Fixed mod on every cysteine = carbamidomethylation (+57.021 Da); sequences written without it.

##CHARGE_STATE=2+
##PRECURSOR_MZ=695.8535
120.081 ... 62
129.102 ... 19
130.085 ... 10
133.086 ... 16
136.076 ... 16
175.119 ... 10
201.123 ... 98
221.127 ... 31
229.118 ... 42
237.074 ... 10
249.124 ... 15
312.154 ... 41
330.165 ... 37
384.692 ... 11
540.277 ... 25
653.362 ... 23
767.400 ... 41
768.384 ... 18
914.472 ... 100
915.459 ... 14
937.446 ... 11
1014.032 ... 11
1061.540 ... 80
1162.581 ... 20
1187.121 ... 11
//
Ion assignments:
175.119,y1
540.277,y4
653.362,y5
767.400,y6
914.472,y7
1061.540,y8
1162.581,y9
229.118,b2
330.165,b3
312.154,b3-H2O
201.123,a2
221.127,TF-CO internal
249.124,TF internal
120.081,immonium F
136.076,immonium Y
First choice: DLTFFNLTYTR
ID confidence: firm
Alternatives: none in contention
Calculated mass: 1389.6929 Da; Error: -0.3 ppm; Share of listed intensity explained: 83%; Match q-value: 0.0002; Precursor neutral mass: 1389.692 Da

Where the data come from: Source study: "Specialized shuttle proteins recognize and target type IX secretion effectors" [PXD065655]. The sample was taken from Flavobacterium johnsoniae. Experimental condition: strain: CJ1827 (streptomycin-resistant derivative of ATCC 17061); material: cell lysate; medium: Casitone Yeast Extract (CYE); extract: anti-GFP co-immunoprecipitation after DSSO cross-linking. Digestion protease: trypsin. Source instrument: Q Exactive Plus. Charge deconvolution was applied to those fragments whose charge was readable.